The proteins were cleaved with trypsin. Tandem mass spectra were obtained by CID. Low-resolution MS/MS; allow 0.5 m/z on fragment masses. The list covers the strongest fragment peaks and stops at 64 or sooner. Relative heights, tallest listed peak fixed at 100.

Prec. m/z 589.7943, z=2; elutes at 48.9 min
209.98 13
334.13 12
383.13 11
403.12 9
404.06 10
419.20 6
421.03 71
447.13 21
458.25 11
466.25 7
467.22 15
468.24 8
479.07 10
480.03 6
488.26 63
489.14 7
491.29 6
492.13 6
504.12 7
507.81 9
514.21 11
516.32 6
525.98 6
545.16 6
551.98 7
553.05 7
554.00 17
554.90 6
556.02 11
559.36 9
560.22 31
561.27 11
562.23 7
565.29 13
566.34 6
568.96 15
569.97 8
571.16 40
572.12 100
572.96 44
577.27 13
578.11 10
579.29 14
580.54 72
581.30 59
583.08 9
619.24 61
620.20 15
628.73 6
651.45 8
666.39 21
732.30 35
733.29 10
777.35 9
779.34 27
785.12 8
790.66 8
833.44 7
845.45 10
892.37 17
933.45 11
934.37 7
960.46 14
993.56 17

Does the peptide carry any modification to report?
No, none to report.

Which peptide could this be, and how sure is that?
1) AFDLIDTNNR (confidence 99%)

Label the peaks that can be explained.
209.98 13 unknown
334.13 12 b3
383.13 11 unknown
403.12 9 y3
404.06 10 unknown
419.20 6 a4
421.03 71 unknown
447.13 21 b4
458.25 11 unknown
466.25 7 unknown
467.22 15 unknown
468.24 8 unknown
479.07 10 unknown
480.03 6 unknown
488.26 63 unknown
489.14 7 unknown
491.29 6 unknown
492.13 6 unknown
504.12 7 y4
507.81 9 unknown
514.21 11 unknown
516.32 6 unknown
525.98 6 unknown
545.16 6 unknown
551.98 7 unknown
553.05 7 unknown
554.00 17 unknown
554.90 6 unknown
556.02 11 unknown
559.36 9 unknown
560.22 31 b5
561.27 11 b5 M+1
562.23 7 unknown
565.29 13 unknown
566.34 6 unknown
568.96 15 unknown
569.97 8 unknown
571.16 40 unknown
572.12 100 unknown
572.96 44 unknown
577.27 13 unknown
578.11 10 unknown
579.29 14 unknown
580.54 72 precursor-H2O++
581.30 59 unknown
583.08 9 unknown
619.24 61 y5
620.20 15 y5 M+1
628.73 6 unknown
651.45 8 unknown
666.39 21 unknown
732.30 35 y6
733.29 10 y6 M+1
777.35 9 unknown
779.34 27 unknown
785.12 8 unknown
790.66 8 unknown
833.44 7 unknown
845.45 10 y7
892.37 17 unknown
933.45 11 unknown
934.37 7 unknown
960.46 14 y8
993.56 17 unknown

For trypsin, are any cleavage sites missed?
It has none.

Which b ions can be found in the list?
b3, b4 and b5.

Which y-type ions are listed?
y3, y4, y5, y6, y7 and y8.